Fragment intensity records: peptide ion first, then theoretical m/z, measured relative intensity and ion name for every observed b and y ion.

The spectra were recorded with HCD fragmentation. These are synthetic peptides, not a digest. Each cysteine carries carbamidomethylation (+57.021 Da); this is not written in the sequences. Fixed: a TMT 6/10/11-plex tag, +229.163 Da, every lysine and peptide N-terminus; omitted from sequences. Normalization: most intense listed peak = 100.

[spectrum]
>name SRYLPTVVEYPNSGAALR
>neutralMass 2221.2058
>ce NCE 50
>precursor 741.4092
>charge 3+
m/z  norm. int. (%)  ion
175.119  100  y1
237.155  52  b2^2
288.203  9  y2
317.202  14  b1
318.687  15  b3^2
359.240  4  y3
375.229  16  b4^2
423.755  23  b5^2
430.277  13  y4
473.303  25  b2
474.279  41  b6^2
487.299  17  y5
523.813  21  b7^2
573.348  12  b8^2
574.331  32  y6
636.367  12  b3
637.869  12  b9^2
688.374  29  y7
749.451  16  b4
785.426  45  y8
846.503  2  b5
947.551  28  b6
1046.620  14  b7
1077.532  5  y10
1145.688  3  b8
1176.601  4  y11
1274.731  4  b9

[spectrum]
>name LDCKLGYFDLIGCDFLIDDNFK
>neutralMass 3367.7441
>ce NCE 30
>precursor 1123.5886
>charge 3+
m/z  norm. int. (%)  ion
343.254  4  b1
376.276  22  y1
458.281  17  b2
488.289  6  b4^2
523.344  11  y2
544.831  7  b5^2
573.341  5  b6^2
637.387  23  y3
654.873  15  b7^2
728.407  11  b8^2
752.414  22  y4
785.921  100  b9^2
842.463  82  b10^2
843.424  4  y12^2
867.441  41  y5
899.005  69  b11^2
927.515  16  b12^2
980.525  38  y6
1007.531  16  b13^2
1065.044  67  b14^2
1093.609  21  y7
1138.578  42  b15^2
1195.120  40  b16^2
1240.677  19  y8
1251.662  20  b17^2
1309.176  12  b18^2
1355.704  8  y9
1366.689  12  b19^2
1456.242  6  y20^2
1497.245  5  b21^2
1570.834  10  b9
1572.757  29  y11
1683.918  5  b10
1685.841  7  y12
1797.002  6  b11
1798.925  6  y13

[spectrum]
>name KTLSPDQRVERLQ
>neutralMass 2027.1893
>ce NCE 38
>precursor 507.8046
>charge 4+
m/z  norm. int. (%)  ion
147.076  4  y1
260.160  2  y2
294.218  2  b1^2
344.742  4  b2^2
400.741  13  y6^2
401.284  6  b3^2
416.262  3  y3
444.800  18  b4^2
462.282  2  b8^3
464.770  100  y7^2
493.326  1  b5^2
538.319  3  b10^3
545.304  4  y4
550.839  90  b6^2
614.869  1  b7^2
644.373  6  y5
721.392  1  y12^2

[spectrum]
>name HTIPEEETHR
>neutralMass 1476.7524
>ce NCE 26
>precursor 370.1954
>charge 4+
m/z  norm. int. (%)  ion
156.593  5  y2^2
175.119  21  y1
184.118  5  b1^2
207.116  12  y3^2
234.642  21  b2^2
291.184  5  b3^2
299.807  25  y7^3
312.178  16  y2
367.229  34  b1
400.680  5  y6^2
404.232  5  b5^2
413.226  18  y3
449.207  100  y7^2
468.277  67  b2
468.753  3  b6^2
542.268  15  y4
581.361  18  b3
671.311  46  y5
800.353  40  y6
897.406  2  y7

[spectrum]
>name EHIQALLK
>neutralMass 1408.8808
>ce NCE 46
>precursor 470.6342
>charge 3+
m/z  norm. int. (%)  ion
248.639  10  b2^2
305.182  2  b3^2
359.213  69  b1
369.211  8  b4^2
376.276  35  y1
489.360  27  y2
496.272  100  b2
602.444  8  y3
609.356  17  b3
673.481  7  y4
737.414  4  b4
808.451  1  b5

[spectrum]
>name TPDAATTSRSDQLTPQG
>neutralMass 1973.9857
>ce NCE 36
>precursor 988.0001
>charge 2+
m/z  norm. int. (%)  ion
204.098  11  y2
301.151  60  y3
331.218  100  b1
402.198  8  y4
543.298  63  b3
614.335  8  b4
666.833  52  b11^2
685.372  11  b5
730.863  16  b12^2
786.419  8  b6
787.405  11  b13^2
837.928  19  b14^2
887.467  5  b7
950.484  7  b16^2
1088.533  4  y10
1189.581  4  y11
1290.628  5  y12
1332.659  5  b11
1432.703  40  y14
1644.782  28  y16

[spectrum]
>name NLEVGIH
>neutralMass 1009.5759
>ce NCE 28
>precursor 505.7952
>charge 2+
m/z  norm. int. (%)  ion
156.077  100  y1
269.161  7  y2
326.182  8  y3
344.213  2  b1
425.251  5  y4
457.297  3  b2
586.340  14  b3
685.408  9  b4
742.430  41  b5
855.514  43  b6

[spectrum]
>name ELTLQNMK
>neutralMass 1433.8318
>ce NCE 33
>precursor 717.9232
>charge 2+
m/z  norm. int. (%)  ion
359.213  100  b1
376.276  58  y1
472.297  52  b2
507.316  26  y2
573.345  49  b3
621.359  38  y3
686.429  46  b4
749.418  32  y4
814.487  24  b5
862.502  20  y5
928.530  16  b6
963.549  21  y6
1059.571  8  b7
1076.634  20  y7

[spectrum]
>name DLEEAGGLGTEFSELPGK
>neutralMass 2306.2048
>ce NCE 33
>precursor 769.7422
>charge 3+
m/z  norm. int. (%)  ion
265.679  15  y3^2
376.276  15  y1
433.297  8  y2
530.350  100  y3
587.324  5  b3
643.434  12  y4
716.366  6  b4
772.477  4  y5
787.404  7  b5
844.425  4  b6
859.509  6  y6
901.446  21  b7
1006.577  6  y7
1014.531  18  b8
1071.552  6  b9
1172.600  4  b10
1301.642  9  b11